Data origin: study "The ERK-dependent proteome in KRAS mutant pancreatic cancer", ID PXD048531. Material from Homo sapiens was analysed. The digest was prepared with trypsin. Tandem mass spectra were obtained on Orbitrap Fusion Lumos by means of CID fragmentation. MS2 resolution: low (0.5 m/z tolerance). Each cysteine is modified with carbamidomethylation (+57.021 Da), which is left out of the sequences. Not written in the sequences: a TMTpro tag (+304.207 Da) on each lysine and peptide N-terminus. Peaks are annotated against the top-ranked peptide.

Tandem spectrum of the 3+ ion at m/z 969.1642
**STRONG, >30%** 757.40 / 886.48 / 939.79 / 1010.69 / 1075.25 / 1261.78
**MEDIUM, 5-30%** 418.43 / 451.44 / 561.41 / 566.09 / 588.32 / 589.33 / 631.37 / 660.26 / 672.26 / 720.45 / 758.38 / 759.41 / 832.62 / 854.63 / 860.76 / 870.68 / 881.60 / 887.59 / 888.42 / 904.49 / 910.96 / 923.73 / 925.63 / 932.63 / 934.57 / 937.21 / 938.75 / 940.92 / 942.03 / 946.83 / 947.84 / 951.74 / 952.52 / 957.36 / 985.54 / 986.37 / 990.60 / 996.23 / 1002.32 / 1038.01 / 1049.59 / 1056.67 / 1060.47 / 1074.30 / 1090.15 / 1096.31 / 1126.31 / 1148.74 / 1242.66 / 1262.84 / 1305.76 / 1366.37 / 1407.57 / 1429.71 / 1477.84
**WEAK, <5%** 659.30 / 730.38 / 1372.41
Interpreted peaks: y5 (561.41) | y6 +V (660.26) | y7 +P (757.40) | y8 +E (886.48) | y9 +V (985.54) | y10 +A (1056.67) | y12 +GE (1242.66) | b1 +I (418.43) | b4 +QSS (720.45) | b7 +PMT (1049.59) | b8 +V (1148.74) | b9 +I (1261.78) | b9²⁺ (631.37) | b11 +SE (1477.84) | b13²⁺ +GE (832.62) | b15²⁺ +GE (925.63) | b17²⁺ +AV (1010.69) | b18²⁺ +E (1075.25) | b24²⁺ (1366.37) | y7 isotope (758.38) | y8 isotope (887.59) | y9 isotope (986.37) | b9 isotope (1262.84)
Candidate: IQSSPMTVISEGEGEAVEPVDSIAR, probability 99%
Theoretical neutral mass: 2904.4711 Da
Intensity explained: 60%
Bond coverage: 14 of 24
Source protein: NHS-like protein 1 (NHSL1, Q5SYE7)
Observed mass: 2904.471 Da
Order taken from the database: Q2-S4, P5-T7, S10-E11, G12-E13, G14-E15, D21-A24